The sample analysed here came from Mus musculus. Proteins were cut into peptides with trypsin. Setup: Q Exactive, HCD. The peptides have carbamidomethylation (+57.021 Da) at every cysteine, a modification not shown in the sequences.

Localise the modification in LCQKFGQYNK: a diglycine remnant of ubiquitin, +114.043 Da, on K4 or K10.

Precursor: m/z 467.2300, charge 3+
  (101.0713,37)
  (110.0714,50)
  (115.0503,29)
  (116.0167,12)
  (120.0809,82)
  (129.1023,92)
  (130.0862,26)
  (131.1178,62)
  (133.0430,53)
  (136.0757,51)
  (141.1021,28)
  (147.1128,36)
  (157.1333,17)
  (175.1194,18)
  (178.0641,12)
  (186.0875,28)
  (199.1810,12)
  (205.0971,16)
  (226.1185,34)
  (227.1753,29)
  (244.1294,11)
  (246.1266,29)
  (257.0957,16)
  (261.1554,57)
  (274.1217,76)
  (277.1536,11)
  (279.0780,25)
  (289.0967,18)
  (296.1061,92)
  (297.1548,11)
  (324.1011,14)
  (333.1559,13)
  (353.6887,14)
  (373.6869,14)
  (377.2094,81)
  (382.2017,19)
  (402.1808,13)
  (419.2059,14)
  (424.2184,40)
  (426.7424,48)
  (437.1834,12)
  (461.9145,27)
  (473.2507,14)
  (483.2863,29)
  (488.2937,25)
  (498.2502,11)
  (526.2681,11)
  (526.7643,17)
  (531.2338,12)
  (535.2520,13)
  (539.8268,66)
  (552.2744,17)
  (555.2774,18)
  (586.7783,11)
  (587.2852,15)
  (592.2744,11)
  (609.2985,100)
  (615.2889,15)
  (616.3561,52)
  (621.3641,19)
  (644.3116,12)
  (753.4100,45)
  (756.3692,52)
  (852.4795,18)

The modification sits at K4, so the peptide is LCQK[GG]FGQYNK. Compatible with y3 at 424.2184, y5 at 609.2985 and y6 at 756.3692: K4. Not compatible: K10.

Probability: 99%
Peaks accounted for: 101.0713: immonium Q; 120.0809: immonium F; 129.1023: y1-H2O; 130.0862: y1-NH3; 133.0430: immonium C(cam); 136.0757: immonium Y; 147.1128: y1; 244.1294: y2-NH3; 246.1266: a2; 261.1554: y2; 274.1217: b2; 333.1559: int(FGQ); 402.1808: b3; 424.2184: y3; 531.2338: int(CQK[GG]); 535.2520: y4-NH3; 552.2744: y4; 555.2774: y8-NH3 2+; 592.2744: y5-NH3; 609.2985: y5; 644.3116: b4; 756.3692: y6